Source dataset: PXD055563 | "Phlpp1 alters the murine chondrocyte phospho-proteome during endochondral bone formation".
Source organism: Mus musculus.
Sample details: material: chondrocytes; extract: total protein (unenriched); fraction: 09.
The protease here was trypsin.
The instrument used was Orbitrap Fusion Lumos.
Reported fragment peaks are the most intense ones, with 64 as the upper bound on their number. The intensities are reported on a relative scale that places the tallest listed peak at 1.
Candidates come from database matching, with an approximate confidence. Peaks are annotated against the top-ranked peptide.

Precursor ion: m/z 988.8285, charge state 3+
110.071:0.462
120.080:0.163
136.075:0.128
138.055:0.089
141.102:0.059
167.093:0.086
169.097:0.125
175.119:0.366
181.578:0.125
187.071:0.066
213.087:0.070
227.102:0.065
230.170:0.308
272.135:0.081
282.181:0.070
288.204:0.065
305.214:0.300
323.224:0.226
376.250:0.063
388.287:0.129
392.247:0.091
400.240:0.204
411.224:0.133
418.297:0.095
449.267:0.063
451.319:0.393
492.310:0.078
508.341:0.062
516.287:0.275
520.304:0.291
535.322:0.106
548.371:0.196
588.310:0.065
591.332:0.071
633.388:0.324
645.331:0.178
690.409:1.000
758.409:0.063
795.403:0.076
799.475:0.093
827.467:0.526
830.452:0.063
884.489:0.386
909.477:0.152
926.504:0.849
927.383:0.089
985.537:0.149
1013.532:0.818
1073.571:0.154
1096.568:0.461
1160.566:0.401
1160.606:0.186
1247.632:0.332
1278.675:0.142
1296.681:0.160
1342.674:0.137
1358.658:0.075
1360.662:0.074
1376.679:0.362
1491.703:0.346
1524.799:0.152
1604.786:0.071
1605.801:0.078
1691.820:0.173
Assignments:
m/z 175.119: y1 +R
m/z 516.287: y4 +LNN
m/z 645.331: y5 +E
m/z 758.409: y6 +L
m/z 926.504: y8 +PA
m/z 1073.571: y9 +F
m/z 1160.606: y10 +S
m/z 1247.632: y11 +S
m/z 1376.679: y12 +E
m/z 1491.703: y13 +D
m/z 1604.786: y14 +L
m/z 1691.820: y15 +S
m/z 392.247: b1 +[TMTpro]-S
m/z 449.267: b2 +G
m/z 520.304: b3 +A
m/z 633.388: b4 +L
m/z 690.409: b5 +G
m/z 827.467: b6 +H
m/z 884.489: b7 +G
m/z 1013.532: b8 +E
m/z 1160.566: b9 +M[Oxidation]
m/z 272.135: y2-17
m/z 909.477: y8-17
m/z 1358.658: y12-18
m/z 1096.568: b9-64
m/z 1296.681: b11-64
m/z 1342.674: b11-18
m/z 1524.799: b13-64
m/z 492.310: a3
m/z 799.475: a6
m/z 985.537: a8
m/z 141.102: int(PA-28)
m/z 169.097: int(PA)
m/z 187.071: int(GE)
m/z 282.181: int(PAL)
m/z 411.224: int(PALE)
m/z 110.071: Imm-H
m/z 120.080: Imm-F
m/z 305.214: intact tag
m/z 1605.801: y14 M+1
Peptide candidates: {"[TMTpro]-SGALGHGEM[Oxidation]LSLDESSFPALELNNR": "confident"}
PTMs: a TMTpro tag on the N-terminus and oxidation on M9
Error: +0.6 ppm
Matched intensity: 77%
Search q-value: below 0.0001
From protein: Protein sidekick-2 (Sdk2, Q6V4S5)
Protein positions: 1976-2000
Protein's organism: Mus musculus
Neutral mass: 2963.464 Da
Order not shown by the fragments: P18-A19, L22-N24